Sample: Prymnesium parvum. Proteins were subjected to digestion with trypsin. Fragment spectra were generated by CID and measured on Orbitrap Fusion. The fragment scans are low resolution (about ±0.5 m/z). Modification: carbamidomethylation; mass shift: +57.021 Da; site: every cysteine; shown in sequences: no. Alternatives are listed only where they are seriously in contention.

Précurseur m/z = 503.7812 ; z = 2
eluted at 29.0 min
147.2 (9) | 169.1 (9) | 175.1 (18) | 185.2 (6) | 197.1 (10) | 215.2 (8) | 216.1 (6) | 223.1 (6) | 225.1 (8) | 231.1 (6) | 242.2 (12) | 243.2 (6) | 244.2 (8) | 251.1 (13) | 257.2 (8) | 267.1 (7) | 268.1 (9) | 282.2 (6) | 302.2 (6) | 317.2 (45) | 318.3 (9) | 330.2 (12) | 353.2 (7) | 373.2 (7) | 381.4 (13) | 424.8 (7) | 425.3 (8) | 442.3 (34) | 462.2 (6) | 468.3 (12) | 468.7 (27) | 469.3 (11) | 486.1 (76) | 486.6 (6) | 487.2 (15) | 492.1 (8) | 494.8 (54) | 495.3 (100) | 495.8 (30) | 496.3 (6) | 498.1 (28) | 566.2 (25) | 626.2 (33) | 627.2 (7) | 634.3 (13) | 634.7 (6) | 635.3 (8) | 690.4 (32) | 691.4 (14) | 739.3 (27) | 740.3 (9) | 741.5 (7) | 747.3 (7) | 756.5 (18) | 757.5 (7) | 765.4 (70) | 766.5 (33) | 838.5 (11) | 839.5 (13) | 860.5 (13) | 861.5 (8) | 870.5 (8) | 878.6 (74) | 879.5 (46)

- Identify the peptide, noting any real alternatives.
  KLMTTDGLK, near certain

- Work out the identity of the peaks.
    147.2 y1
  225.1 b2-NH3
  242.2 b2
  317.2 y3
  373.2 b3
  495.3 precursor-H2O(2+)
  634.3 y6
  690.4 b6
  691.4 b6 M+1
  765.4 y7
  766.5 y7 M+1
  860.5 b8
  878.6 y8
  879.5 y8 M+1

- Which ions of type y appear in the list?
  y1, y3, y6, y7 and y8.